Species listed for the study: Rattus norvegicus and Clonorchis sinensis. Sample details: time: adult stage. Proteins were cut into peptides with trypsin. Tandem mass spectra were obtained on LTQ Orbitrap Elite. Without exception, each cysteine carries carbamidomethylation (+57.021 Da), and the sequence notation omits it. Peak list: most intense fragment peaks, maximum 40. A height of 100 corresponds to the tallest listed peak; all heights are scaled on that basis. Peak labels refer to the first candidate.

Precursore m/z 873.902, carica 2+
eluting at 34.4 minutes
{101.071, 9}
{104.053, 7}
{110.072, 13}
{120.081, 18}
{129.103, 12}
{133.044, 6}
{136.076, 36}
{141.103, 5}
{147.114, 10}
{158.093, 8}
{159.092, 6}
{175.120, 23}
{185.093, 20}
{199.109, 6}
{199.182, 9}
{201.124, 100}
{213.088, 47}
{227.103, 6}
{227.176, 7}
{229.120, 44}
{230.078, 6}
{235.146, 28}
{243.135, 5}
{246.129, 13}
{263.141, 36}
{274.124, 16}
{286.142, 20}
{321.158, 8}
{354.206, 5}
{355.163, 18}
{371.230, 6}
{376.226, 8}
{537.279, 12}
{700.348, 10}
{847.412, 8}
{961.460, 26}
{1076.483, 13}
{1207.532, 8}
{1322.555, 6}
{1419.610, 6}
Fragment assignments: {"y1": 175.12, "y4": 537.28, "y5": 700.35, "y6": 847.41, "y7": 961.46, "y8": 1076.48, "y9": 1207.53, "y10": 1322.56, "y11": 1419.61, "b2": 229.12, "y1-NH3": 158.09, "y2-NH3": 321.16, "a2": 201.12, "int(PD-CO)": 185.09, "int(PD)": 213.09, "int(N[Deamidated]N)": 230.08, "Imm-Q": 101.07, "Imm-M": 104.05, "Imm-F": 120.08, "Imm-Y": 136.08}
Candidate: DLVPDMN[Deamidated]NFYAQYR (confident, 98%)
Molecular formula: C78H111N19O25S | From protein: succinate dehydrogenase (CLF_109908, G7YJX9) | Measured neutral mass: 1745.789 Da | Order not fixed by the main ion series: D1-L2, A11-Y13